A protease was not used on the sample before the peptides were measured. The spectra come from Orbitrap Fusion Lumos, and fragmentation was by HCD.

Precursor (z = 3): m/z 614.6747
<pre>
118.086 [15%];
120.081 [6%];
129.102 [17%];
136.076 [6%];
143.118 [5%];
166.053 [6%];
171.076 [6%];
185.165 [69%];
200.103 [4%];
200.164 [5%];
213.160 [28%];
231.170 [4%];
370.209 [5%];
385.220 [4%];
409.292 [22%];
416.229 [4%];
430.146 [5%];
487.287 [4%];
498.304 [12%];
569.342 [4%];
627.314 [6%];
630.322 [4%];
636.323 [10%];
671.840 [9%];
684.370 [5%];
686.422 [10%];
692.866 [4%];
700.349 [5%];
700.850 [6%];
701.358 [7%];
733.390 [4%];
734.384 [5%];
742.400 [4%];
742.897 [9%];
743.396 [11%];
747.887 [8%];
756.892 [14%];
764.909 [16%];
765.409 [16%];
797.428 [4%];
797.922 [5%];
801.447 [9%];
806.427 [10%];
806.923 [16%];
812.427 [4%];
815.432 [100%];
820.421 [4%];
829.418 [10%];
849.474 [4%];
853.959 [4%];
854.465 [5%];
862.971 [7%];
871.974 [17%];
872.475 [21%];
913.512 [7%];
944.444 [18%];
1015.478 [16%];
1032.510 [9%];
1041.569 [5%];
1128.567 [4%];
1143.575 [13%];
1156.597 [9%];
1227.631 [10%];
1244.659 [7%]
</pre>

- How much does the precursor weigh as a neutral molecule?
  It comes to 1841.002 Da, via (m/z − 1.00728) × 3.

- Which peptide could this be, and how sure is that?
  {"VLTGDRISAQDAKQAGLV": "firm, 99%"}

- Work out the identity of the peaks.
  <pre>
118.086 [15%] y1;
120.081 [6%] unknown;
129.102 [17%] unknown;
136.076 [6%] unknown;
143.118 [5%] unknown;
166.053 [6%] unknown;
171.076 [6%] unknown;
185.165 [69%] a2;
200.103 [4%] int(AQ);
200.164 [5%] unknown;
213.160 [28%] b2;
231.170 [4%] y2;
370.209 [5%] int(QAGL);
385.220 [4%] int(DRI);
409.292 [22%] unknown;
416.229 [4%] unknown;
430.146 [5%] unknown;
487.287 [4%] y5;
498.304 [12%] unknown;
569.342 [4%] unknown;
627.314 [6%] unknown;
630.322 [4%] unknown;
636.323 [10%] unknown;
671.840 [9%] unknown;
684.370 [5%] unknown;
686.422 [10%] y7;
692.866 [4%] unknown;
700.349 [5%] unknown;
700.850 [6%] unknown;
701.358 [7%] unknown;
733.390 [4%] b14-18^2;
734.384 [5%] unknown;
742.400 [4%] b14^2;
742.897 [9%] unknown;
743.396 [11%] unknown;
747.887 [8%] unknown;
756.892 [14%] unknown;
764.909 [16%] y15^2;
765.409 [16%] y15^2+i;
797.428 [4%] b16-18^2;
797.922 [5%] unknown;
801.447 [9%] y8;
806.427 [10%] b16^2;
806.923 [16%] y16-17^2;
812.427 [4%] unknown;
815.432 [100%] y16^2;
820.421 [4%] unknown;
829.418 [10%] unknown;
849.474 [4%] unknown;
853.959 [4%] b17-18^2;
854.465 [5%] b17-18^2+i;
862.971 [7%] b17^2;
871.974 [17%] y17^2;
872.475 [21%] y17^2+i;
913.512 [7%] b9;
944.444 [18%] unknown;
1015.478 [16%] unknown;
1032.510 [9%] unknown;
1041.569 [5%] b10;
1128.567 [4%] unknown;
1143.575 [13%] unknown;
1156.597 [9%] b11;
1227.631 [10%] b12;
1244.659 [7%] unknown
</pre>